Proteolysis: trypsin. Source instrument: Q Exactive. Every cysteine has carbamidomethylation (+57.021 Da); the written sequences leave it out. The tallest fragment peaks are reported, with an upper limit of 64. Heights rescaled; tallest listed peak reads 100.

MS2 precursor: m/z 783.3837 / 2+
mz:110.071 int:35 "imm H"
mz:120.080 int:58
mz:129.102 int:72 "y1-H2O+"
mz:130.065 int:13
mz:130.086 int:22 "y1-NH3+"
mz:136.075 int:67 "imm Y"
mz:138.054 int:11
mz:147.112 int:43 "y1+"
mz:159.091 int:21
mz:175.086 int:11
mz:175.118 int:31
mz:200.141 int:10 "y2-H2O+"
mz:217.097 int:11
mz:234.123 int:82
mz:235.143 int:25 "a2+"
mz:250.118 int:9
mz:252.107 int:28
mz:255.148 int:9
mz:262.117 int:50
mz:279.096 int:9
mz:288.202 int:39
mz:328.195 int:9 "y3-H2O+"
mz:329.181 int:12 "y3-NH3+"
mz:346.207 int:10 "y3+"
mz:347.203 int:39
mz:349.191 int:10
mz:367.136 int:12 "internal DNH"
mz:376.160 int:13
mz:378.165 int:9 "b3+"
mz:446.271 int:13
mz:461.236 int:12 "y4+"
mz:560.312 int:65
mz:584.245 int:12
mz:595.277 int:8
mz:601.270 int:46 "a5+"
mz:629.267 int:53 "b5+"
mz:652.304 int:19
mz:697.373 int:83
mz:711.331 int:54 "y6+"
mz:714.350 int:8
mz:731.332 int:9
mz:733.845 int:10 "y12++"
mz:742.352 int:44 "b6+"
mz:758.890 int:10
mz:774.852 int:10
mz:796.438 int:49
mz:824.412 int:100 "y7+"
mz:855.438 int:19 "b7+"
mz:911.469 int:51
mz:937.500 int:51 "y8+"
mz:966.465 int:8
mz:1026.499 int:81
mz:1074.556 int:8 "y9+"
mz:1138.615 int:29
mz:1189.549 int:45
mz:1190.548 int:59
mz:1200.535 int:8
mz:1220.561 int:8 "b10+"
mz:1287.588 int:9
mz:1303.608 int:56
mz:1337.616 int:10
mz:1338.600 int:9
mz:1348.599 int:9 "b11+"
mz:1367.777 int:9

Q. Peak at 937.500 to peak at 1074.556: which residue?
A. Between the peaks lies a gap of 137.056, matching histidine (H), for which the residue mass is 137.059.

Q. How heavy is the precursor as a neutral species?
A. 1564.753 Da, i.e. (m/z − 1.00728) × 2.

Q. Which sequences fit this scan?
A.
1) VYDNHILSYDQAK | almost certain
Probable co-eluting peptide: NFNYDDVHNVTAR, charge 2, m/z 782.86; its peaks: y1+ 175.118, b2+ 262.117, y3+ 347.203, b3+ 376.160, y4+ 446.271, y5+ 560.312, y6+ 697.373, y7+ 796.438, y8+ 911.469, y9+ 1026.499, y11+ 1303.608